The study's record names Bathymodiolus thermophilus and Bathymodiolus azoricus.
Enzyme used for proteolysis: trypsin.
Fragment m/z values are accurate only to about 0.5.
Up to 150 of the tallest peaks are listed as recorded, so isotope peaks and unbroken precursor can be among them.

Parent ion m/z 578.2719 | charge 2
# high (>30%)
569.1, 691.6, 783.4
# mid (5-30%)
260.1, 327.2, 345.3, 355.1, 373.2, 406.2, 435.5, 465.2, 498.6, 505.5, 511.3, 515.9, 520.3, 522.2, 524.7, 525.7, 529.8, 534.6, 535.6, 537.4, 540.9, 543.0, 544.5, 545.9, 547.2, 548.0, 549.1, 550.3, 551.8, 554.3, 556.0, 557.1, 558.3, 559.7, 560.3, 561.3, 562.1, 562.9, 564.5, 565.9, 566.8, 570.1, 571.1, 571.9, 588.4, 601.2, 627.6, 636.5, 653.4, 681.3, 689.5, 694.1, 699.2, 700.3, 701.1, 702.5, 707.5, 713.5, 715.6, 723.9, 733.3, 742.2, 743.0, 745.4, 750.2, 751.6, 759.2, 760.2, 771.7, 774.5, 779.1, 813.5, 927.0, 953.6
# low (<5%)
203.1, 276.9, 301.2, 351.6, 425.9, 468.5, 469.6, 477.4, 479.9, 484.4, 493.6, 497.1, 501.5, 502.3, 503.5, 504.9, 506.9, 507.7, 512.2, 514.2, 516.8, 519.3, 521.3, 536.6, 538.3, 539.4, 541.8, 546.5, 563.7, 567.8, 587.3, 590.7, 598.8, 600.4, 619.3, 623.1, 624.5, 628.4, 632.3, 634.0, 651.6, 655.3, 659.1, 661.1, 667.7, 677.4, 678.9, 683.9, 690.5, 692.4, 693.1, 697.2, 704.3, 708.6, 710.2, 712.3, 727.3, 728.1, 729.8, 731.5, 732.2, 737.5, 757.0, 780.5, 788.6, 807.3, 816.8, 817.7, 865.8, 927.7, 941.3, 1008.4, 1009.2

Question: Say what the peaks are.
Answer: 783.4: y7, 569.1: prec-H2O++, 373.2: b4, 345.3: a4, 355.1: b4-H2O, 260.1: b3, 953.6: y9, 520.3: b5, 406.2: y4, 521.3: b5 13C, 203.1: b2

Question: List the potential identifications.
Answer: SDGIFVMDGSK (prob. 0.99)

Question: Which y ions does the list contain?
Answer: y4, y7 and y9.

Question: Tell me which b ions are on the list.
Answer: b2, b3, b4 and b5.